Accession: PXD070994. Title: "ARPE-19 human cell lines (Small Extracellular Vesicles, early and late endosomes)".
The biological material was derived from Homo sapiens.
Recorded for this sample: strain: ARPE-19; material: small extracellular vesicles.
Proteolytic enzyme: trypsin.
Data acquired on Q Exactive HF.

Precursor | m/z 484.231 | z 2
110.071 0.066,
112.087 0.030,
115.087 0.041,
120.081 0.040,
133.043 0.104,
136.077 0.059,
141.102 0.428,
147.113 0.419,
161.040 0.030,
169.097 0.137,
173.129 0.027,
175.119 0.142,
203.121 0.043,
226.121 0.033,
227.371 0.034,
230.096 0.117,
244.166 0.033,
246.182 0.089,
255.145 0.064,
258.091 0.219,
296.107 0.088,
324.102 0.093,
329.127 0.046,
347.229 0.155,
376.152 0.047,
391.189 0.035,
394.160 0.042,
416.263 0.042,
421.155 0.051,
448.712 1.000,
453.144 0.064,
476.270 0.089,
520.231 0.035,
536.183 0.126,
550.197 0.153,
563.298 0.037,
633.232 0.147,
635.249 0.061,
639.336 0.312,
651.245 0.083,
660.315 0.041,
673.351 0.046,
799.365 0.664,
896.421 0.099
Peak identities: imm C(cam) 133.043 | imm Y 136.077 | a2 141.102 | y1 147.113 | b2 169.097 | int. PC[Carbamidomethyl]-CO 230.096 | y2 246.182 | int. PC[Carbamidomethyl] 258.091 | int. C[Carbamidomethyl]Y-CO 296.107 | int. C[Carbamidomethyl]Y 324.102 | b3 329.127 | y3 347.229 | int. YET-H2O 376.152 | int. YET 394.160 | int. PC[Carbamidomethyl]Y 421.155 | y7²⁺ 448.712 | int. C[Carbamidomethyl]YE 453.144 | y4 476.270 | int. PC[Carbamidomethyl]YE 550.197 | y5 639.336 | int. PC[Carbamidomethyl]YET 651.245 | y6 799.365 | y7 896.421
Candidate: APC[Carbamidomethyl]YETVK
Match probability: 0.99
Modifications: carbamidomethylation on C3; Elemental formula: C42H66N10O14S; Calculated monoisotopic mass: 966.4481 Da; Share of listed intensity explained: 80%; Cleavages seen: 7 of 7; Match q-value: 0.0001; Source protein: Tetraspanin-4 (TSPAN4, O14817); Position in protein: 188-195; Precursor neutral mass: 966.447 Da; Residues the ladder does not order: none